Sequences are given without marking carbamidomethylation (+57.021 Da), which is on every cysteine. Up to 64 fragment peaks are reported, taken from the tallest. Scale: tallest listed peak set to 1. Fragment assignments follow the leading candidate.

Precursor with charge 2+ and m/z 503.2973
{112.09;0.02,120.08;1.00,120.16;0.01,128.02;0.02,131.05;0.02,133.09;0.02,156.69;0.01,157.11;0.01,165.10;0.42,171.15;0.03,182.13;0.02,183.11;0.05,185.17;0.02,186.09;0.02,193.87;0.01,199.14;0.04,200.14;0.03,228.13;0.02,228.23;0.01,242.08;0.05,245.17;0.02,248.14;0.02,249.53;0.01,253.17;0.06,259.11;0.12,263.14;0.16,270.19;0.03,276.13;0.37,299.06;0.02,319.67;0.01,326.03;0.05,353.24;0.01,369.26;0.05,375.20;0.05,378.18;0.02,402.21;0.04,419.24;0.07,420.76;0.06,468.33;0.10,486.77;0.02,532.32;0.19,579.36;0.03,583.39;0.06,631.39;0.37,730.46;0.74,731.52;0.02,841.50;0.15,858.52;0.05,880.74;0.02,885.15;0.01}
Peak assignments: 120.08 imm. F, 730.46 y(6), 276.13 b(2), 631.39 y(5), 532.32 y(4), 263.14 y(2), 841.50 y(7)-NH3, 259.11 b(2)-NH3, 468.33 internal VVIR, 419.24 y(3), 420.76 b(7)(2+), 858.52 y(7), 369.26 internal VIR, 375.20 b(3), 199.14 internal VV, 402.21 y(3)-NH3, 171.15 internal VV-CO, 270.19 internal IR, 200.14 internal QV-CO, 248.14 a(2), 112.09 imm. R-NH3, 228.13 internal QV
Putative IDs: {"FQVVIRPF": "99%"}
Modifications: none | Molecular formula: C50H76N12O10 | Calculated monoisotopic mass: 1004.5807 Da | Intensity explained: 78% | Bond coverage: 7 of 7 | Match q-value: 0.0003 | Neutral mass: 1004.580 Da | Peptide ends: one end was not made by the enzyme | Order not shown by the fragments: none

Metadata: The protein sample was treated with trypsin for digestion. Run on Q Exactive.